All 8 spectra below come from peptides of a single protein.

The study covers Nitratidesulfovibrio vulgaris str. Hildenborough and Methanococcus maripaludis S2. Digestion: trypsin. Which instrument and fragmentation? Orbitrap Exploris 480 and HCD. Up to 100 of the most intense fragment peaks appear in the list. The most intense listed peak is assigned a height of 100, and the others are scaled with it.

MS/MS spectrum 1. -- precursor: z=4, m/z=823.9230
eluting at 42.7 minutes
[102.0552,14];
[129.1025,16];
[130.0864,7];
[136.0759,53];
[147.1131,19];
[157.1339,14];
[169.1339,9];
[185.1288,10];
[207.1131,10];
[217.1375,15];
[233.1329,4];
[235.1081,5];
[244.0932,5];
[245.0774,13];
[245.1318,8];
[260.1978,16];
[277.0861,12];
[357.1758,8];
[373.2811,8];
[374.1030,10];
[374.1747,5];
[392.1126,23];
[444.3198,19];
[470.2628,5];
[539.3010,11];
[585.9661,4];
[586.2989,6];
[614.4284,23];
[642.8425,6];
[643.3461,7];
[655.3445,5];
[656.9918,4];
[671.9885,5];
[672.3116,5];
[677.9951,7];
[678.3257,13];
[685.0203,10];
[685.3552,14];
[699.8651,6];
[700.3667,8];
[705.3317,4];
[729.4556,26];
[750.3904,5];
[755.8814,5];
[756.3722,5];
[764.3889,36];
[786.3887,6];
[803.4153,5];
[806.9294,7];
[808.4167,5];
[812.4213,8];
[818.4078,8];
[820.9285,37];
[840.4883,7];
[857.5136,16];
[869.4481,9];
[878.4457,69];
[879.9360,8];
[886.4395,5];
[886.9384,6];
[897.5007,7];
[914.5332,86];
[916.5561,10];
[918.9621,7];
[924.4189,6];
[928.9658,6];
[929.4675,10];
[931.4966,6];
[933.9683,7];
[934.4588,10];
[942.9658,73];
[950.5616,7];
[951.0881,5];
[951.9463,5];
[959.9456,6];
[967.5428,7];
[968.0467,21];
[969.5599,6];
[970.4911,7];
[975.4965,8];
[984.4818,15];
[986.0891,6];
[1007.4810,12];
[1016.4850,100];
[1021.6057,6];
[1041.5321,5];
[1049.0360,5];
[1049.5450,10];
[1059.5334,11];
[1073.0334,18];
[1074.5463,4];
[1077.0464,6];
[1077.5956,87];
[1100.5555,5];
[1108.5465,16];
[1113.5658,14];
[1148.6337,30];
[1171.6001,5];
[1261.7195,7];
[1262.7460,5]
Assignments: imm E at 102.06; y1-H2O at 129.10; y1-NH3 at 130.09; imm Y at 136.08; y1 at 147.11; a2 at 157.13; b2 at 185.13; int(AY-CO) at 207.11; int(AY) at 235.11; int(NE) at 244.09; int(DE) at 245.08; y2 at 260.20; int(EM(+15.99)) at 277.09; int(LNE) at 357.18; y3 at 373.28; int(DEM(+15.99)-H2O) at 374.10; int(DEM(+15.99)) at 392.11; y4 at 444.32; int(ELLN) at 470.26; y10²⁺ at 539.30; b15³⁺ at 585.97; b10²⁺ at 586.30; y6 at 614.43; b11²⁺ at 642.84; b11²⁺ 13C at 643.35; b17³⁺ at 678.00; b17³⁺ 13C at 678.33; b12²⁺ at 699.87; b12²⁺ 13C at 700.37; y7 at 729.46; b13-NH3²⁺ at 755.88; b13²⁺ at 764.39; b14-NH3²⁺ at 812.42; y15-NH3²⁺ at 818.41; b14²⁺ at 820.93; y8-NH3 at 840.49; y8 at 857.51; b15-H2O²⁺ at 869.45; b15²⁺ at 878.45; y9-NH3 at 897.50; y9 at 914.53; b8 at 929.47; b16-H2O²⁺ at 933.97; b16-NH3²⁺ at 934.46; b16²⁺ at 942.97; b17-H2O²⁺ at 1007.48; b17²⁺ at 1016.49; b18²⁺ at 1073.03; y28³⁺ at 1074.55; y10 at 1077.60; b19²⁺ at 1108.55; y11 at 1148.63; b10 at 1171.60; y12 at 1261.72
Ranking:
1. ALSEEKRDELLNEIDEM(+15.99)IAYGQDGIALIK [0.99]

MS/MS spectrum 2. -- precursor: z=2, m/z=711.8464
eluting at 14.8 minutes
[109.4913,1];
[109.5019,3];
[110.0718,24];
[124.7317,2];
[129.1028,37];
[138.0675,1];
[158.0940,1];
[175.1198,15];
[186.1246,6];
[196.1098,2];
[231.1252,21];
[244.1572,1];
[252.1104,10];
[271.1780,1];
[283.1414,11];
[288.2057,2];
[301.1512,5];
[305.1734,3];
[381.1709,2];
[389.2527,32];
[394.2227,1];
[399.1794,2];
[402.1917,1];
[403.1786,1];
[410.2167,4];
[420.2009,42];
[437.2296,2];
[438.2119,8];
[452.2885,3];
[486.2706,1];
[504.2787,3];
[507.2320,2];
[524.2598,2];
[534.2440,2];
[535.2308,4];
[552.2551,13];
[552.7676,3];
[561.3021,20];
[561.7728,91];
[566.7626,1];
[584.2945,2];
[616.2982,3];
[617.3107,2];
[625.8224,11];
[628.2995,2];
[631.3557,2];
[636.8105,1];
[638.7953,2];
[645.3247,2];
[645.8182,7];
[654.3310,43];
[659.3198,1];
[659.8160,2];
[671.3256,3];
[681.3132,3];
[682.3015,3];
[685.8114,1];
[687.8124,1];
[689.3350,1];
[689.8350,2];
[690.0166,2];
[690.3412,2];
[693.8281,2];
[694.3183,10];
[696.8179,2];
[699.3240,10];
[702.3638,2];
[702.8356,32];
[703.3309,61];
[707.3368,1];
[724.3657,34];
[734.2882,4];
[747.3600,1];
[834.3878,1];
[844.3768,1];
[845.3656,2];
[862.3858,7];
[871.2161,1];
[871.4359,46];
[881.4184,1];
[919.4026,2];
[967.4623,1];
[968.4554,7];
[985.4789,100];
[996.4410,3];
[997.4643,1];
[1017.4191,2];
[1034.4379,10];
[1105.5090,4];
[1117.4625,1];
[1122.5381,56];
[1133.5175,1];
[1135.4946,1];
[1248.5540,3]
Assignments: imm H at 110.07; y1-NH3 at 158.09; y1 at 175.12; int(GK) at 186.12; int(HN) at 252.11; y2-NH3 at 271.18; b3-H2O at 283.14; y2 at 288.21; b3 at 301.15; y3 at 389.25; int(HNF) at 399.18; a4 at 410.22; b4-H2O at 420.20; int(GKHN) at 437.23; b4 at 438.21; y4-H2O at 486.27; y4 at 504.28; a5 at 524.26; b5-H2O at 534.24; b5-NH3 at 535.23; b5 at 552.26; y9-H2O²⁺ at 552.77; y5 at 561.30; y9²⁺ at 561.77; y10-NH3²⁺ at 617.31; y10²⁺ at 625.82; y11-H2O²⁺ at 645.32; y11-NH3²⁺ at 645.82; y11²⁺ at 654.33; a6 at 671.33; b6-H2O at 681.31; b6-NH3 at 682.30; b6 at 699.32; p-H2O²⁺ at 702.84; p-NH3²⁺ at 703.33; y6-NH3 at 707.34; y6 at 724.37; a7 at 834.39; b7-H2O at 844.38; b7-NH3 at 845.37; b7 at 862.39; y7 at 871.44; b8 at 919.40; y8-H2O at 967.46; y8-NH3 at 968.46; y8 at 985.48; b9-NH3 at 1017.42; b9 at 1034.44; y9-NH3 at 1105.51; y9 at 1122.54; b10 at 1135.49
Ranking:
1. DGKHNFYGDTLR [0.99]

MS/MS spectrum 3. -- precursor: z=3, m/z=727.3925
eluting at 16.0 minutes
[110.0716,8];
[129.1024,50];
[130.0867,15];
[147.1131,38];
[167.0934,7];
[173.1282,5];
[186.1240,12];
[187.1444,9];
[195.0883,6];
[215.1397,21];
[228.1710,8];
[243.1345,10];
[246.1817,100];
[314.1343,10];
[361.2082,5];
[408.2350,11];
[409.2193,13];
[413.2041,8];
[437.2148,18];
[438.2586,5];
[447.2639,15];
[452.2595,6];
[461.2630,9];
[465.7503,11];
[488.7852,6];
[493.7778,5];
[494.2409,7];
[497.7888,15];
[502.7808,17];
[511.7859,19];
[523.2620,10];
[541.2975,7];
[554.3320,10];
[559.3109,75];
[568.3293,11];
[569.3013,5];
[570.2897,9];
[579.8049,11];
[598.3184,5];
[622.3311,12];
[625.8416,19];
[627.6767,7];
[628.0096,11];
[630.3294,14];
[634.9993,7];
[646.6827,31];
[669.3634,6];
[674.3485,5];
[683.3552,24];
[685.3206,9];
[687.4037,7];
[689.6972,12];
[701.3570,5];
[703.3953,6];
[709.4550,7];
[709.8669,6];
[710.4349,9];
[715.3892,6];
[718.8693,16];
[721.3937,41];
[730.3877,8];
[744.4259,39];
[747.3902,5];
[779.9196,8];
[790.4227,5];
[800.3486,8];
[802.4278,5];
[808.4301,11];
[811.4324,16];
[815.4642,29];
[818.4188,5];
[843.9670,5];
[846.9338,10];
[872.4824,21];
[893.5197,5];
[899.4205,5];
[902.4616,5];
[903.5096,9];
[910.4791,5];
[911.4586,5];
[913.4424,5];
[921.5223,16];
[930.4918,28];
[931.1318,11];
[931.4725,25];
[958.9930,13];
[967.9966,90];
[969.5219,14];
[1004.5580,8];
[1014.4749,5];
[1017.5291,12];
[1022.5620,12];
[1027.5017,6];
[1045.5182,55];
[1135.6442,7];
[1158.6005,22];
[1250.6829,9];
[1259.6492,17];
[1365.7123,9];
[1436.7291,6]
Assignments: imm H at 110.07; y1-H2O at 129.10; y1-NH3 at 130.09; y1 at 147.11; int(GH-CO) at 167.09; int(GK) at 186.12; int(GH) at 195.09; a2 at 215.14; y2-H2O at 228.17; b2 at 243.13; y2 at 246.18; int(PTD) at 314.13; y3 at 361.21; y8²⁺ at 408.24; a4 at 409.22; int(PTDV) at 413.20; b4 at 437.21; b9-H2O²⁺ at 452.26; b9²⁺ at 461.26; y9²⁺ at 465.75; b5 at 494.24; b10-H2O²⁺ at 502.78; b10²⁺ at 511.79; y10²⁺ at 523.26; y5-H2O at 541.30; y5 at 559.31; b11²⁺ at 568.33; y11²⁺ at 579.80; b6 at 622.33; b12²⁺ at 625.84; y18³⁺ at 627.68; y18³⁺ 13C at 628.01; y12²⁺ at 630.33; y19³⁺ at 646.68; b13-H2O²⁺ at 674.35; b13²⁺ at 683.36; y6 at 687.40; y20³⁺ at 689.70; b7-H2O at 703.40; b14-H2O²⁺ at 709.87; b14²⁺ at 718.87; b7 at 721.39; y14²⁺ at 730.39; y7 at 744.43; b15²⁺ at 747.39; y15²⁺ at 779.92; b8-H2O at 790.42; b16-H2O²⁺ at 802.43; b8 at 808.43; b16²⁺ at 811.43; y8 at 815.46; y16²⁺ at 843.97; y17²⁺ at 872.48; a9 at 893.52; b9-H2O at 903.51; b18²⁺ at 910.48; b9 at 921.52; y9 at 930.49; b19-H2O²⁺ at 958.99; b19²⁺ at 968.00; y19²⁺ at 969.52; b10-H2O at 1004.56; b20²⁺ at 1017.53; b10 at 1022.56; y10-H2O at 1027.50; y10 at 1045.52; b11 at 1135.64; y11 at 1158.60; b12 at 1250.68; y12 at 1259.65; b13 at 1365.71; b14 at 1436.73
Ranking:
1. LEGHGKVSITLDDAGKPTDVK [0.99]

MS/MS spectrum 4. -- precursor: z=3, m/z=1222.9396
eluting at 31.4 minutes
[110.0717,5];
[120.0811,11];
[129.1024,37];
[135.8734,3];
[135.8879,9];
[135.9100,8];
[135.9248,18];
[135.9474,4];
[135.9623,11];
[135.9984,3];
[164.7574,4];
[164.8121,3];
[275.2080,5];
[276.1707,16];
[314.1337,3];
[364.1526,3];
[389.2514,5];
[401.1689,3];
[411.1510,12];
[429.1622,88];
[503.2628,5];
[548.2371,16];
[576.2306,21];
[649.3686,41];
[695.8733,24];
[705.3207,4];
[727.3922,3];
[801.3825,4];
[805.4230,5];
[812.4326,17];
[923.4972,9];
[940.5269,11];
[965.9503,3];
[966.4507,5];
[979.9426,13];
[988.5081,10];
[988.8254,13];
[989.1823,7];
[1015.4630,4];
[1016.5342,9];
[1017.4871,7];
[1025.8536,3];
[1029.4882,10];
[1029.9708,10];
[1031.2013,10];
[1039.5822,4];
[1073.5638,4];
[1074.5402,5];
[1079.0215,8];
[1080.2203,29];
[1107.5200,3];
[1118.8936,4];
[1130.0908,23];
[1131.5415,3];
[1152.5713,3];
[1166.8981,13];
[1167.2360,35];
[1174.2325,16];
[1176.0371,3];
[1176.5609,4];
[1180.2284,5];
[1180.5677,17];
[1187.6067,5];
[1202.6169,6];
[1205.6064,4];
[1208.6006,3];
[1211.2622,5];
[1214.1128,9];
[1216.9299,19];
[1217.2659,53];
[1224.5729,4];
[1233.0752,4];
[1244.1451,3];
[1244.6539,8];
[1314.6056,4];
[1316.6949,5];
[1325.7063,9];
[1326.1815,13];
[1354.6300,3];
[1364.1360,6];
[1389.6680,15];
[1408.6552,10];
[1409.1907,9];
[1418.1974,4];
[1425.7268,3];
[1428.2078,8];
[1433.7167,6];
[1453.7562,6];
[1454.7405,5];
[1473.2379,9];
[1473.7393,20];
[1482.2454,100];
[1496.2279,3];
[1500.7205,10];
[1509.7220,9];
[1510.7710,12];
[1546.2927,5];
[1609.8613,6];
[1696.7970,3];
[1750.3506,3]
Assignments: imm H at 110.07; imm F at 120.08; y1-H2O at 129.10; y2 at 275.21; int(FK) at 276.17; b3 at 314.13; int(TDF) at 364.15; y3 at 389.25; a4 at 401.17; b4-H2O at 411.15; b4 at 429.16; int(PYNK) at 503.26; a5 at 548.24; b5 at 576.23; y5 at 649.37; y11²⁺ at 727.39; b7 at 801.38; y13²⁺ at 805.42; y6 at 812.43; y15²⁺ at 923.50; y7 at 940.53; b17²⁺ at 979.94; y17²⁺ at 1016.53; b18²⁺ at 1029.49; y8 at 1039.58; b19²⁺ at 1079.02; b20²⁺ at 1107.52; y19²⁺ at 1130.09; b21²⁺ at 1176.04; y20²⁺ at 1187.61; p-H2O³⁺ at 1216.93; p-NH3³⁺ at 1217.27; b22-NH3²⁺ at 1224.57; b22²⁺ at 1233.08; y21²⁺ at 1244.15; y21²⁺ 13C at 1244.65; b23²⁺ at 1314.61; y10 at 1316.69; b24²⁺ at 1364.14; b25²⁺ at 1428.21; y24²⁺ at 1433.72; y11 at 1453.76; y25-H2O²⁺ at 1473.24; y25-NH3²⁺ at 1473.74; y25²⁺ at 1482.25; b26-H2O²⁺ at 1500.72; b26²⁺ at 1509.72; y12 at 1510.77; y26²⁺ at 1546.29; y13 at 1609.86; b29²⁺ at 1696.80
Ranking:
1. (-17.03)-QTTDFKPSEYLDNIGEHVVGHNYVKYPYNKK [0.99]

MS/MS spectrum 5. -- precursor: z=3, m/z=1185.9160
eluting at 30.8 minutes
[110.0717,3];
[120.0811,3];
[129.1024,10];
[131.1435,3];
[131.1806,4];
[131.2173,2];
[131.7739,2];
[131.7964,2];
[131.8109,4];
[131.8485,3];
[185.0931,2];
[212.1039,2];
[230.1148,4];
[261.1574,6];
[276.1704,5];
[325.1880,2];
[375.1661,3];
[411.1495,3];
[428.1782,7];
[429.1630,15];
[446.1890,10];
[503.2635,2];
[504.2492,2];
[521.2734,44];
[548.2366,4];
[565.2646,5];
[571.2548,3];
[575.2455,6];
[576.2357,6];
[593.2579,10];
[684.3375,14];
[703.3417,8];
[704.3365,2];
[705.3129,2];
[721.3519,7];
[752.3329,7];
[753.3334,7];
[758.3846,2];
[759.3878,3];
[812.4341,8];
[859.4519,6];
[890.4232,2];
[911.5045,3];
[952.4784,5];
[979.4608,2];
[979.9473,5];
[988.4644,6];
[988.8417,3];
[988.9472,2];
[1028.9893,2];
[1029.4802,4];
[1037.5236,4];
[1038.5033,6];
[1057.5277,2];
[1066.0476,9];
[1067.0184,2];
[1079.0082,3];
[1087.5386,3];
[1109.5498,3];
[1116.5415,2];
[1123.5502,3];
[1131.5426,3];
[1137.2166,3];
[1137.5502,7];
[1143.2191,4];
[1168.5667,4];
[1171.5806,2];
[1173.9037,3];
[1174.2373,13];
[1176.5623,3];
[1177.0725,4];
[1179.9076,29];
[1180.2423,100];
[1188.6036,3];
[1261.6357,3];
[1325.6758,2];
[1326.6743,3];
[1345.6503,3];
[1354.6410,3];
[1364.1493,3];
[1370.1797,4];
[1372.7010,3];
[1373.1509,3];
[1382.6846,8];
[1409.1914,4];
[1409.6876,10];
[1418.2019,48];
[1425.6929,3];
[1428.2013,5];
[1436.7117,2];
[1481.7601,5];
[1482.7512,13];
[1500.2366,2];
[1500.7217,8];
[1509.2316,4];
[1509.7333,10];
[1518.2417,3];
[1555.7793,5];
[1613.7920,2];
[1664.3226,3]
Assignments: imm H at 110.07; imm F at 120.08; y1-H2O at 129.10; int(PS) at 185.09; b2-H2O at 212.10; b2 at 230.11; y2 at 261.16; int(FK) at 276.17; int(PYN) at 375.17; b4-H2O at 428.18; b4-NH3 at 429.16; b4 at 446.19; y4-H2O at 503.26; y4-NH3 at 504.25; y4 at 521.27; a5 at 565.26; b5-H2O at 575.25; b5-NH3 at 576.24; b5 at 593.26; y5 at 684.34; b6-H2O at 703.34; b6-NH3 at 704.34; int(PSEYLD) at 705.31; b6 at 721.35; y6 at 812.43; y14²⁺ at 859.45; y7 at 911.50; y16²⁺ at 952.48; b17-H2O²⁺ at 979.46; b17-NH3²⁺ at 979.95; b17²⁺ at 988.46; b18-H2O²⁺ at 1028.99; b18-NH3²⁺ at 1029.48; y8-NH3 at 1057.53; y18²⁺ at 1066.05; b19-NH3²⁺ at 1079.01; b19²⁺ at 1087.54; y28³⁺ at 1109.55; y19²⁺ at 1123.55; y9-NH3 at 1171.58; p-H2O³⁺ at 1179.91; p-NH3³⁺ at 1180.24; y9 at 1188.60; y21²⁺ at 1261.64; y10 at 1325.68; y10 13C at 1326.67; b24-NH3²⁺ at 1364.15; y11 at 1382.68; y24-H2O²⁺ at 1409.19; y24-NH3²⁺ at 1409.69; y24²⁺ at 1418.20; b25-NH3²⁺ at 1428.20; b25²⁺ at 1436.71; y12 at 1481.76; b26-H2O²⁺ at 1509.23; b26-NH3²⁺ at 1509.73; b26²⁺ at 1518.24; y26²⁺ at 1555.78
Ranking:
1. QTTDFKPSEYLDNIGEHVVGHNYVKYPYNK [0.99]

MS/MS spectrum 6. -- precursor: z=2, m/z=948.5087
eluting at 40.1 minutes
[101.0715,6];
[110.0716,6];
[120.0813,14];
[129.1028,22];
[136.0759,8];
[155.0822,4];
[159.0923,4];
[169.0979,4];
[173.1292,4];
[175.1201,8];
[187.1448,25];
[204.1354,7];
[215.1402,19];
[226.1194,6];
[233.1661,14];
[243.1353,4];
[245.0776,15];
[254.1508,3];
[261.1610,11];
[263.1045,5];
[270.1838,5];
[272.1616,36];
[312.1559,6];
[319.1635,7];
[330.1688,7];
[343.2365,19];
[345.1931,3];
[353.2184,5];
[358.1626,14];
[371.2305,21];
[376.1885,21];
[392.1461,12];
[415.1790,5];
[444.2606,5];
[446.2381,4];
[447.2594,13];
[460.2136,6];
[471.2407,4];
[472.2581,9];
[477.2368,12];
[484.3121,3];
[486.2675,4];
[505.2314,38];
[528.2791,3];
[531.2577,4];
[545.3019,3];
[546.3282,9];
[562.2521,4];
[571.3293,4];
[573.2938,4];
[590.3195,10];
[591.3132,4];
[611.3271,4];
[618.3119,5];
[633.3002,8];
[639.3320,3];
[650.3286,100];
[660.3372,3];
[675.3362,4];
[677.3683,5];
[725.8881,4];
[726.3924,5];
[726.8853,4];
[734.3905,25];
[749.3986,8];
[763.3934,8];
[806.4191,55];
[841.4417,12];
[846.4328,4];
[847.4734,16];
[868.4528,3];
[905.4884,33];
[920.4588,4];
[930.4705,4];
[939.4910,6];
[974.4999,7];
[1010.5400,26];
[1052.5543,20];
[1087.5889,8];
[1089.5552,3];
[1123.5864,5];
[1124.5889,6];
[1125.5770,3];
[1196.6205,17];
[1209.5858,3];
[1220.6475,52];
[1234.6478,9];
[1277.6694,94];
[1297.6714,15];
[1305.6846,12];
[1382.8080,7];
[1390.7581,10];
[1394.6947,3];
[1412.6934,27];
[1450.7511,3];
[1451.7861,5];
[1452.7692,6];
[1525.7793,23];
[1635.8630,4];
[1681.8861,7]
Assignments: y1-H2O at 129.10; imm Y at 136.08; imm W at 159.09; a2 at 187.14; y2 at 204.14; b2 at 215.14; b3-H2O at 254.15; int(LGV) at 270.18; b3 at 272.16; int(IDT-H2O) at 312.16; y3 at 319.16; int(IDT) at 330.17; a4 at 343.24; b4-H2O at 353.22; b4 at 371.23; y4 at 447.26; b5 at 484.31; y5 at 546.33; y6-NH3 at 660.34; y6 at 677.37; y7 at 734.39; y13²⁺ at 763.39; y15²⁺ at 841.44; y8 at 847.47; b8-H2O at 868.45; y9 at 1010.54; y10 at 1196.62; y11 at 1297.67; y12-H2O at 1394.69; y12 at 1412.69; y13 at 1525.78
Ranking:
1. TLGVIDTWYLGMVKDGK [0.99]
Probably co-isolated: LFDEIGPAFVGVPGGYTR [z=2] - y1 at 175.12; b2 at 261.16; b3 at 376.19; b4 at 505.23; y6 at 650.33; b6 at 675.34; y7 at 749.40; y8 at 806.42; y9 at 905.49; y10 at 1052.55; y12 at 1220.65; y13 at 1277.67; y14 at 1390.76

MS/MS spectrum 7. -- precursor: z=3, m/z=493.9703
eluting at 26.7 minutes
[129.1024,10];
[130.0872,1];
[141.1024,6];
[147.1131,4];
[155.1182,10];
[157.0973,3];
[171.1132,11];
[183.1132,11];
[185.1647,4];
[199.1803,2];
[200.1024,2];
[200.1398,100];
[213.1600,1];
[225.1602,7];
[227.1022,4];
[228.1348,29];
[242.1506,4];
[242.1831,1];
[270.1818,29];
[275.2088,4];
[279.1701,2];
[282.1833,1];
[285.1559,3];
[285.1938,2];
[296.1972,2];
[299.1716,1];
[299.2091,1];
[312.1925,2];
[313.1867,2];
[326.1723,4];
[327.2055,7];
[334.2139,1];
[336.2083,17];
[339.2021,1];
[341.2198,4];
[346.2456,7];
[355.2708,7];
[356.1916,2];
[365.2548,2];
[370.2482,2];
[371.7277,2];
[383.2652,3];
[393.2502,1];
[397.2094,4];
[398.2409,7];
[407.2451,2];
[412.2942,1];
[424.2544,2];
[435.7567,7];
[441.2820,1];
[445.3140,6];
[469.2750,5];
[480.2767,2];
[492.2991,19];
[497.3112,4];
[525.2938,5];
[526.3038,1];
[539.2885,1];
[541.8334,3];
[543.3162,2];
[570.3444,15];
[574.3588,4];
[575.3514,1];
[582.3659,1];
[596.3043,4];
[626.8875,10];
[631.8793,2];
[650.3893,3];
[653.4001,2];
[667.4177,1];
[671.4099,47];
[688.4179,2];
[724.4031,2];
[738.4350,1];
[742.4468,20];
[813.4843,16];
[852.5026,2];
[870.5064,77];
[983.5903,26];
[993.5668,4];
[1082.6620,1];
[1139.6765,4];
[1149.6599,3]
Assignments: y1-H2O at 129.10; y1-NH3 at 130.09; y1 at 147.11; int(GV) at 157.10; int(IG) at 171.11; int(VI-CO) at 185.16; int(GAA) at 200.10; a2 at 200.14; int(VI) at 213.16; int(PE) at 227.10; b2 at 228.13; int(IGA) at 242.15; int(IGV) at 270.18; y2 at 275.21; y5-NH3²⁺ at 279.17; int(VAK) at 299.21; int(IGAA) at 313.19; int(PEV) at 326.17; y6-H2O²⁺ at 327.21; y6²⁺ at 336.21; b3 at 341.22; y3 at 346.25; a4 at 370.25; y7²⁺ at 371.73; int(IIGV) at 383.27; int(APEV) at 397.21; b4 at 398.24; y8²⁺ at 407.25; y9²⁺ at 435.76; y4 at 445.31; y10²⁺ at 492.30; b5 at 497.31; y11²⁺ at 541.83; y12²⁺ at 570.34; y5 at 574.36; y13²⁺ at 626.89; b7-NH3 at 650.39; y6-H2O at 653.40; b7 at 667.42; y6 at 671.41; y7 at 742.45; y8 at 813.48; y9-H2O at 852.50; y9 at 870.51; y10 at 983.59; y11 at 1082.66; y12 at 1139.68
Ranking:
1. NIIGVIGAAPEVAKK [0.99]

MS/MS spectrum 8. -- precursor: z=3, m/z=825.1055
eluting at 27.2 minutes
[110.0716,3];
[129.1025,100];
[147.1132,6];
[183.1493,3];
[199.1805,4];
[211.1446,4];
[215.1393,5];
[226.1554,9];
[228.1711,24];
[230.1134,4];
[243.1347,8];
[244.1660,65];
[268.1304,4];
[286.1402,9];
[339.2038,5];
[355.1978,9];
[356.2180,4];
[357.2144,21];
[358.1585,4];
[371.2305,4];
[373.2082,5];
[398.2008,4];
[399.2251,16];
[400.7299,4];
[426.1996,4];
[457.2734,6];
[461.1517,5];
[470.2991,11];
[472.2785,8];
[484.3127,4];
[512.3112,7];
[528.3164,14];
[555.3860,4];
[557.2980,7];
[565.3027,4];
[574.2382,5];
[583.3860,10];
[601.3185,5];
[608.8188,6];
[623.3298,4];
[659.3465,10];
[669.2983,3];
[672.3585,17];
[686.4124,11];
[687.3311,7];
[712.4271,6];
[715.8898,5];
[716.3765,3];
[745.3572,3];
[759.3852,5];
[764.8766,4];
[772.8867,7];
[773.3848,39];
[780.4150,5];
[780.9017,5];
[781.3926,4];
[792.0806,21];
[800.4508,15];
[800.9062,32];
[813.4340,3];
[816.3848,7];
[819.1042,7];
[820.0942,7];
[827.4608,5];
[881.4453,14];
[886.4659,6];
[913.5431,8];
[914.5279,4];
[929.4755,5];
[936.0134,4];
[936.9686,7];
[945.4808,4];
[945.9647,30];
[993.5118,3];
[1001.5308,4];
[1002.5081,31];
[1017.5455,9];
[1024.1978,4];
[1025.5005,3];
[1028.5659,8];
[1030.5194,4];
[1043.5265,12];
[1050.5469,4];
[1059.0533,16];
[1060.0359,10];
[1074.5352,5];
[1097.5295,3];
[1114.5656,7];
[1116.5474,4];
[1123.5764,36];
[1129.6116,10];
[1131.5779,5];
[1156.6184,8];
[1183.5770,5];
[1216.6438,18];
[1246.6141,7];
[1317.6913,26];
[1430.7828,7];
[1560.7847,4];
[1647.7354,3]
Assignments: y1-H2O at 129.10; y1 at 147.11; b2-NH3 at 211.14; int(IT) at 215.14; y2-H2O at 226.16; b2 at 228.17; int(EL) at 243.13; y2 at 244.17; b3-H2O at 339.20; y3-H2O at 355.20; int(ELL) at 356.22; b3 at 357.21; int(KEL) at 371.23; y3 at 373.21; y7²⁺ at 400.73; y8²⁺ at 457.27; int(EDSE) at 461.15; b4 at 470.30; y4 at 472.28; int(KELL) at 484.31; a5 at 555.39; y10²⁺ at 565.30; b5 at 583.39; y5 at 601.32; y11²⁺ at 608.82; y12²⁺ at 659.35; y6 at 672.36; b6 at 712.43; y13²⁺ at 715.89; y14²⁺ at 780.42; y21³⁺ at 792.08; y7 at 800.45; p-H2O³⁺ at 819.10; b7 at 827.46; y16²⁺ at 881.45; y8 at 913.54; y17-H2O²⁺ at 936.97; y17²⁺ at 945.96; y18-H2O²⁺ at 993.51; b18²⁺ at 1001.53; y18²⁺ at 1002.51; y9 at 1028.57; b9 at 1043.53; y19-NH3²⁺ at 1050.55; y19²⁺ at 1059.05; y20-H2O²⁺ at 1114.57; y20²⁺ at 1123.58; y10 at 1129.61; b10 at 1156.62; y11 at 1216.64; y12 at 1317.69; y13 at 1430.78; b14 at 1560.78
Ranking:
1. VKELLEDSEITSTDIKAEVEPK [0.99]

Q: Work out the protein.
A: F420-non-reducing hydrogenase subunit alpha (vhuA, Q6LWL5, Methanococcus maripaludis).

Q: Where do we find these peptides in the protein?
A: LEGHGKVSITLDDAGKPTDVK (12-32), NIIGVIGAAPEVAKK (128-142), ALSEEKRDELLNEIDEMIAYGQDGIALIK (175-203), TLGVIDTWYLGMVKDGK (215-231), DGKHNFYGDTLR (229-240), QTTDFKPSEYLDNIGEHVVGHNYVKYPYNK (248-277), QTTDFKPSEYLDNIGEHVVGHNYVKYPYNKK (248-278), VKELLEDSEITSTDIKAEVEPK (341-362).

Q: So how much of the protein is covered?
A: Residue count: 144 covered of 418 total (34%).